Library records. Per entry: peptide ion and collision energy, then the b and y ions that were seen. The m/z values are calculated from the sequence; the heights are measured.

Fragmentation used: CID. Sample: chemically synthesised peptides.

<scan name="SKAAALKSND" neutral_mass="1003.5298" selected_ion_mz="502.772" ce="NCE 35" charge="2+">
<Mz>215.126 216.134 248.088 287.171 324.172 335.120 358.208 359.690 395.209 429.246 436.253 459.256 463.215 542.330 576.299 647.336 670.425 718.373 757.457 789.410 871.500 917.505</Mz>
<rel>1 29 2 14 1 5 14 1 1 17 44 15 23 22 25 34 10 52 5 100 4 1</rel>
<ann>"b5²⁺" "b2" "y2" "b3" "y6²⁺" "y3" "b4" "y7²⁺" "y8²⁺" "b5" "b9²⁺" "y9²⁺" "y4" "b6" "y5" "y6" "b7" "y7" "b8" "y8" "b9" "y9"</ann>
</scan>

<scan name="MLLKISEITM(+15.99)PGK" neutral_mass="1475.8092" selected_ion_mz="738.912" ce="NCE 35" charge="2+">
<Mz>245.132 301.187 358.216 396.202 408.238 448.222 464.780 486.311 496.260 515.304 549.270 599.395 616.850 637.348 662.354 665.859 673.392 686.427 791.397 815.470 878.429 928.554 991.513 1029.601 1119.608 1176.637 1232.692 1330.711 1345.776</Mz>
<rel>17 42 16 8 2 15 10 15 11 6 31 43 48 24 34 31 31 49 23 21 100 31 62 11 23 29 23 11 1</rel>
<ann>"b2" "y3" "b3" "y7²⁺" "b7²⁺" "y4" "b8²⁺" "b4" "y9²⁺" "b9²⁺" "y5" "b5" "y11²⁺" "b11²⁺" "y6" "b12²⁺" "y12²⁺" "b6" "y7" "b7" "y8" "b8" "y9" "b9" "y10" "b10" "y11" "b12" "y12"</ann>
</scan>

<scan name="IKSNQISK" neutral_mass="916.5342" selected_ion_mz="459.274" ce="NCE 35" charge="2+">
<Mz>147.113 234.145 238.147 242.186 286.164 295.169 329.218 338.685 347.229 386.222 402.732 443.261 475.287 571.320 589.330 676.362 684.404 771.436 804.457</Mz>
<rel>3 3 1 13 1 1 4 1 2 4 37 3 2 1 6 100 4 9 4</rel>
<ann>"y1" "y2" "y4²⁺" "b2" "b5²⁺" "y5²⁺" "b3" "y6²⁺" "y3" "b7²⁺" "y7²⁺" "b4" "y4" "b5" "y5" "y6" "b6" "b7" "y7"</ann>
</scan>

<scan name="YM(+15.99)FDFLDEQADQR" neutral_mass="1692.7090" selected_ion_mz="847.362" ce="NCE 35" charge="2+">
<Mz>303.178 311.106 373.675 418.204 431.188 487.731 489.242 561.265 573.201 617.300 692.312 720.270 746.343 833.354 861.370 948.381 974.454 1077.423 1121.522 1205.482 1236.549 1276.519 1383.618 1391.546 1519.605 1530.653</Mz>
<rel>69 18 17 31 5 11 37 34 54 32 41 35 100 68 97 37 81 19 53 13 49 51 58 46 23 11</rel>
<ann>"y2" "b2" "y6²⁺" "y3" "y7²⁺" "y8²⁺" "y4" "y9²⁺" "b4" "y5" "y11²⁺" "b5" "y6" "b6" "y7" "b7" "y8" "b8" "y9" "b9" "y10" "b10" "y11" "b11" "b12" "y12"</ann>
</scan>

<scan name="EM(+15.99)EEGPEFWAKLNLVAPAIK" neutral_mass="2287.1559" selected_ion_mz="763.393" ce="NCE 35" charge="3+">
<Mz>250.166 260.197 277.085 331.234 356.242 406.128 413.263 428.287 499.324 533.853 535.170 569.371 592.192 598.392 662.411 675.787 689.245 711.476 732.329 735.945 789.351 800.466 818.287 825.519 845.893 848.993 877.504 895.427 938.603 942.025 965.356 979.472 1006.546 1066.698 1071.532 1080.064 1137.735 1151.435 1222.472 1323.815 1690.778</Mz>
<rel>4 10 14 4 5 4 9 20 49 30 4 14 4 66 100 11 27 28 7 45 29 25 8 49 11 36 100 33 22 27 13 21 97 4 22 4 1 9 7 4 1</rel>
<ann>"y5²⁺" "y2" "b2" "y3" "y7²⁺" "b3" "y8²⁺" "y4" "y5" "y10²⁺" "b4" "y11²⁺" "b5" "y6" "y12²⁺" "b11²⁺" "b6" "y7" "b12²⁺" "y13²⁺" "b13²⁺" "y14²⁺" "b7" "y8" "b14²⁺" "y15²⁺" "y16²⁺" "b15²⁺" "y9" "y17²⁺" "b8" "b17²⁺" "y18²⁺" "y10" "b19²⁺" "y19²⁺" "y11" "b9" "b10" "y12" "b14"</ann>
</scan>

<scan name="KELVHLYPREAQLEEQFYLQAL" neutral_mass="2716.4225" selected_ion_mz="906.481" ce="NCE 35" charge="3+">
<Mz>258.145 304.182 331.198 371.229 442.255 444.282 470.297 607.345 607.356 633.354 668.872 720.440 732.902 754.413 789.444 853.965 882.472 883.504 917.970 918.486 980.556 982.515 999.502 1011.515 1056.044 1056.050 1124.573 1136.657 1137.581 1140.557 1194.123 1230.650 1253.641 1258.153 1265.700 1293.671 1295.171 1336.737 1381.700 1452.737 1464.796 1581.780 1706.922 1737.881 1834.933 1835.965</Mz>
<rel>1 1 3 1 1 3 2 5 5 1 4 3 7 4 8 20 3 7 2 10 1 26 3 2 61 61 4 1 87 2 100 2 1 49 1 8 6 1 1 1 1 1 1 1 1 1</rel>
<ann>"b2" "b5²⁺" "y3" "b3" "b7²⁺" "y4" "b4" "y5" "b5" "b10²⁺" "b11²⁺" "b6" "b12²⁺" "y6" "b13²⁺" "b14²⁺" "y7" "b7" "y15²⁺" "b15²⁺" "b8" "b16²⁺" "y16²⁺" "y8" "y17²⁺" "b17²⁺" "y18²⁺" "b9" "b18²⁺" "y9" "b19²⁺" "y20²⁺" "y10" "b20²⁺" "b10" "b21²⁺" "y21²⁺" "b11" "y11" "y12" "b12" "y13" "b14" "y14" "y15" "b15"</ann>
</scan>

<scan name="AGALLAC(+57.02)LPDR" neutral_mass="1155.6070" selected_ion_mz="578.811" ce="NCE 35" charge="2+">
<Mz>175.119 200.103 290.146 313.187 330.660 366.179 387.199 422.721 426.271 479.263 497.308 500.283 514.781 543.292 657.339 660.313 731.350 770.423 844.435 867.476 957.519 982.503 1028.556</Mz>
<rel>3 4 2 16 1 1 53 2 36 15 36 24 4 2 17 65 100 37 40 1 7 4 1</rel>
<ann>"y1" "b3" "y2" "b4" "y5²⁺" "y6²⁺" "y3" "y7²⁺" "b5" "y8²⁺" "b6" "y4" "y9²⁺" "y10²⁺" "b7" "y5" "y6" "b8" "y7" "b9" "y8" "b10" "y9"</ann>
</scan>

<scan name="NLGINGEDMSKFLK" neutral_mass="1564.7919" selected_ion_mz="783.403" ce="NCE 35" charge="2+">
<Mz>228.134 260.197 285.156 398.240 407.265 434.733 512.283 527.766 535.360 569.304 580.274 584.787 622.392 641.329 653.808 669.840 698.347 710.350 726.382 753.433 813.374 868.460 944.414 997.502 1031.446 1054.524 1159.541 1168.567 1281.651 1306.610 1338.672 1419.694</Mz>
<rel>7 3 18 6 10 1 3 3 4 2 2 7 9 14 9 100 8 6 32 20 6 14 3 8 4 33 8 70 8 10 27 16</rel>
<ann>"b2" "y2" "b3" "b4" "y3" "y7²⁺" "b5" "y9²⁺" "y4" "b6" "b11²⁺" "y10²⁺" "y5" "y11²⁺" "b12²⁺" "y12²⁺" "b7" "b13²⁺" "y13²⁺" "y6" "b8" "y7" "b9" "y8" "b10" "y9" "b11" "y10" "y11" "b12" "y12" "b13"</ann>
</scan>

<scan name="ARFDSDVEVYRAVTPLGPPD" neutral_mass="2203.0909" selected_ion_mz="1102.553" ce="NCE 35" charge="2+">
<Mz>328.150 375.214 385.172 490.241 498.256 577.273 593.317 595.309 669.826 692.300 696.356 705.344 707.372 754.878 791.368 795.425 805.402 814.420 853.928 857.936 866.462 910.471 915.449 920.411 938.981 987.508 988.984 1019.479 1022.563 1036.034 1067.034 1182.543 1185.626 1284.695 1338.644 1409.681 1413.737 1508.749 1512.806 1609.797 1627.833 1706.850 1714.865 1819.934 1829.892 1876.955 1976.960</Mz>
<rel>5 2 4 45 1 4 1 17 2 87 9 2 1 3 6 1 3 1 1 1 2 16 1 24 25 8 1 9 12 15 6 6 15 30 6 1 9 5 100 4 4 1 51 1 3 1 5</rel>
<ann>"y3" "b3" "y4" "b4" "y5" "b5" "y11²⁺" "y6" "b11²⁺" "b6" "y7" "b12²⁺" "y13²⁺" "b13²⁺" "b7" "y8" "b14²⁺" "y15²⁺" "b15²⁺" "y16²⁺" "y9" "b16²⁺" "y17²⁺" "b8" "b17²⁺" "b18²⁺" "y18²⁺" "b9" "y10" "b19²⁺" "y19²⁺" "b10" "y11" "y12" "b11" "b12" "y13" "b13" "y14" "b14" "y15" "b15" "y16" "b16" "y17" "b17" "y18"</ann>
</scan>